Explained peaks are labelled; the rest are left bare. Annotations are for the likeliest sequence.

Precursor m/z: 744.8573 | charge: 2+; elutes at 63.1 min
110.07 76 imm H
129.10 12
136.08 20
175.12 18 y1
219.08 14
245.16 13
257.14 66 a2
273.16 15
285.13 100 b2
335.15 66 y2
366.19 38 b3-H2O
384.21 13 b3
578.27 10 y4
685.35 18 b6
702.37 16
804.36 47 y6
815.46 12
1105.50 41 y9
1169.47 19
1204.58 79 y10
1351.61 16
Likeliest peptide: HFVGMLPEKDC[Carbamidomethyl]R
Match confidence: 99%
Precursor mass error: -0.9 ppm
Explained intensity: 81%
Bond coverage: 6 of 11
From protein: Destrin (Dstn, Q9R0P5)
Taxon: Mus musculus

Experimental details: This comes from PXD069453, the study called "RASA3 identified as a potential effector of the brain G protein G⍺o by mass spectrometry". Taxonomy: Mus musculus. The sample: material: whole brain lysate immunoprecipitate; treatment: control IgG IP; extract: gel plug in-gel tryptic digest. Digestion enzyme: trypsin. Instrument used: Q Exactive Plus.